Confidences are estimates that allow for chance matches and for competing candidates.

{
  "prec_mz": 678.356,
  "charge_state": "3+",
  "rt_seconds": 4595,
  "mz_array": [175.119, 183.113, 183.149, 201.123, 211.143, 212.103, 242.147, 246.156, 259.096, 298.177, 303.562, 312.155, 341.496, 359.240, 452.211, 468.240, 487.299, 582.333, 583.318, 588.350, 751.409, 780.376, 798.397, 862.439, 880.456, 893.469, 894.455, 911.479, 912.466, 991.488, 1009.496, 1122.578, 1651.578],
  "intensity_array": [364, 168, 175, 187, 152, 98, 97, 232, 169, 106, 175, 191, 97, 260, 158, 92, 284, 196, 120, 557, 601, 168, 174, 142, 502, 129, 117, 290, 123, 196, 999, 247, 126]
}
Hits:
#1 LSEPLSGNLLEEYTQLAR | confident, 99%
Modifications: none; Formula: C89H145N23O31; Theoretical neutral mass: 2032.0477 Da; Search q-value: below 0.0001; Organism: Bos taurus; Neutral mass: 2032.046 Da; Order not fixed by the main ion series: L1-S2, E3-N8
Annotation:
m/z 175.119: y1
m/z 246.156: y2
m/z 359.240: y3
m/z 487.299: y4
m/z 588.350: y5
m/z 751.409: y6
m/z 880.456: y7
m/z 1009.496: y8
m/z 1122.578: y9
m/z 201.123: b2
m/z 798.397: b8
m/z 911.479: b9
m/z 862.439: y7-H2O
m/z 991.488: y8-H2O
m/z 183.113: b2-H2O
m/z 312.155: b3-H2O
m/z 893.469: b9-H2O
m/z 894.455: b9-NH3
m/z 183.149: int. PL-CO
m/z 211.143: int. PL
m/z 298.177: int. PLS

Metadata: Sample source (organism): Bos taurus. Conditions of this sample: strain: German Holstein; material: kidney cortex and medulla; medium: total mixed ration, 15% crude protein. The peptides come from proteins digested with trypsin. The experiment used Q Exactive HF as its mass spectrometer.